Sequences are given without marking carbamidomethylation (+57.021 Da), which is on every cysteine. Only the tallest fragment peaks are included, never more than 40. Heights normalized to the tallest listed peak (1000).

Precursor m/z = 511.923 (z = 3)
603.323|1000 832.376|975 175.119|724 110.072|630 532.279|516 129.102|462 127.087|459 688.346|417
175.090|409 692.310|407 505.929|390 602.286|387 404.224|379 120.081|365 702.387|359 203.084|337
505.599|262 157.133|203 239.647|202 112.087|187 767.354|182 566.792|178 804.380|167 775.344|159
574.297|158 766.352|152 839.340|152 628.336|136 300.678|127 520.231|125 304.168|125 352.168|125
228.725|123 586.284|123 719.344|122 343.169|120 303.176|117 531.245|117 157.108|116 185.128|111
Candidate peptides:
1. SARDTATEVAQQTR	0.99
Chemical formula: C60H104N22O25 | Intensity explained: 52% | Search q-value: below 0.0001 | Protein's organism: Caulobacter vibrioides | Observed mass: 1532.747 Da | Order taken from the database: S1-A2, R3-T5, Q12-T13
Interpreted peaks: 112.087 (immonium R-NH3) | 157.108 (y1-H2O) | 175.119 (y1) | 343.169 (b7-H2O++) | 352.168 (b7++) | 404.224 (y3) | 505.929 (precursor-H2O+++) | 531.245 (b5) | 532.279 (y4) | 586.284 (y5-NH3) | 602.286 (b6) | 603.323 (y5) | 688.346 (y12++) | 702.387 (y6) | 804.380 (a8) | 832.376 (b8)

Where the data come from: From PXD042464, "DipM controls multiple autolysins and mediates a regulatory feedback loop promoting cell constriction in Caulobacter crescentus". The sample under study is from Caulobacter vibrioides. Recorded for this sample: strain: NA1000 derivative; material: cells; extract: anti-FLAG co-immunoprecipitation after formaldehyde crosslinking. Proteins were proteolysed with trypsin. The instrument in this experiment was Q Exactive Plus; ions were fragmented by HCD.